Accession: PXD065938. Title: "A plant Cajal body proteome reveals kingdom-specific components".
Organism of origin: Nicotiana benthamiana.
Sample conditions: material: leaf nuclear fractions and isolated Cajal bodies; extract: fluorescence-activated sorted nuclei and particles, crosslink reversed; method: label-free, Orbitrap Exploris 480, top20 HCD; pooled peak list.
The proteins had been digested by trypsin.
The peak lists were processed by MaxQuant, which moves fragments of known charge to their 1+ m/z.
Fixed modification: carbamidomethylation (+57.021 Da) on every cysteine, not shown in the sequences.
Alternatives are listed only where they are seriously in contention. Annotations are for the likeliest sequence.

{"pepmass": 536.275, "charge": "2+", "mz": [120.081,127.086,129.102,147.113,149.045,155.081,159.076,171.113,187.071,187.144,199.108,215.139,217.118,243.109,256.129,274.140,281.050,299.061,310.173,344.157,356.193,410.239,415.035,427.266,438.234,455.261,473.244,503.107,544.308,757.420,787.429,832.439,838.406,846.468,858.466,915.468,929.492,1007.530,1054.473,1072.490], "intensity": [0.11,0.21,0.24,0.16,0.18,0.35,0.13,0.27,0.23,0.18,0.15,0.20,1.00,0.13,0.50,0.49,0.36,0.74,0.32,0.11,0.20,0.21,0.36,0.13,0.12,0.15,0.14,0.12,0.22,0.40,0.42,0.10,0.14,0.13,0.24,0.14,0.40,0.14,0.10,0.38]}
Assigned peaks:
m/z 217.118: y2 +PT
m/z 274.140: y3 +G
m/z 171.113: b2 +LG
m/z 356.193: b4 +AN
m/z 455.261: b5 +V
m/z 199.108: y2-H2O
m/z 256.129: y3-H2O
m/z 438.234: b5-NH3
m/z 838.406: b10-NH3
m/z 427.266: a5
m/z 243.109: int. GAN
m/z 344.157: int. GSAQ
Peptide call: LGANVGSAQGPT
Match confidence: very high
Other contenders: none found
Matched intensity: 33% | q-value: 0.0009 | Observed mass: 1070.535 Da | Specificity: one end was not made by the enzyme | Order taken from the database: L1-G2, A3-N4, G6-Q9, P11-T12